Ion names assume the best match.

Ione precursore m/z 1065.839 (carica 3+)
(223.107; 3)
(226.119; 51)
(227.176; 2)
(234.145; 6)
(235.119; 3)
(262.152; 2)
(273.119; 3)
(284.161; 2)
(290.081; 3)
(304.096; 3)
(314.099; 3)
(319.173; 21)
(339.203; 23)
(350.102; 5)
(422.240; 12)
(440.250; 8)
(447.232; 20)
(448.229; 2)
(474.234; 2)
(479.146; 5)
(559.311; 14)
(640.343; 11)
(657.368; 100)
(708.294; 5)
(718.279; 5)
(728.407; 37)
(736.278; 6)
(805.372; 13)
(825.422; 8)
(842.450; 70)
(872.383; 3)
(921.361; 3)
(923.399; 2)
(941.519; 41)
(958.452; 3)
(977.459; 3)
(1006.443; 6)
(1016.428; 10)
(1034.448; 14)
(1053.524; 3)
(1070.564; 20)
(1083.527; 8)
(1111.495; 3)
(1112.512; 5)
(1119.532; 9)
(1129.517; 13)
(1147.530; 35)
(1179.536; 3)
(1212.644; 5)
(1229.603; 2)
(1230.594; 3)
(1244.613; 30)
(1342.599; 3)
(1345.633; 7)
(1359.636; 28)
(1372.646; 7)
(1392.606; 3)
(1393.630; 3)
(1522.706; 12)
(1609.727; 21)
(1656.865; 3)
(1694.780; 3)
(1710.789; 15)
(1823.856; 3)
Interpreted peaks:
- y2, 262.152
- y3, 319.173
- y4, 447.232
- y6, 657.368
- y7, 728.407
- y8, 842.450
- y9, 941.519
- y10, 1070.564
- y11, 1244.613
- y12, 1359.636
- y13, 1522.706
- y14, 1609.727
- y14 2+, 805.372
- y15, 1710.789
- y16, 1823.856
- b2, 227.176
- b10, 1034.448
- b11, 1147.530
- b13, 1372.646
- y6-NH3, 640.343
- y8-NH3, 825.422
- y10-NH3, 1053.524
- y12-NH3, 1342.599
- b8-H2O, 872.383
- b10-H2O, 1016.428
- b11-CH4SO, 1083.527
- b11-H2O, 1129.517
- a11, 1119.532
- PQ internal, 226.119
- GQS internal, 273.119
- DC(+71.04) internal, 290.081
- C(+71.04)E internal, 304.096
- LPQ internal, 339.203
- SM(+15.99)D internal, 350.102
- PQLT internal, 440.250
- SM(+15.99)DE internal, 479.146
Top candidate: LLGQSM(+15.99)DESGLPQLTSYDC(+71.04)EVNAPIQGSR
Confidence: 0.90
Modified residues: oxidation on M6 and propionamide on C19 | Calculated monoisotopic mass: 3194.4860 Da | Protein's organism: Homo sapiens | Order not fixed by the main ion series: G3-G10, P12-Q13, P24-I25, S28-R29

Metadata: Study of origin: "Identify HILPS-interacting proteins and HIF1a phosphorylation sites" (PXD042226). Organism: Homo sapiens. Sample conditions: material: in vitro kinase reaction (recombinant GST-HIF1a); treatment: kinase: PLK1 K82R (kinase-dead control). For digestion, trypsin was used. Measured on Q Exactive (HCD).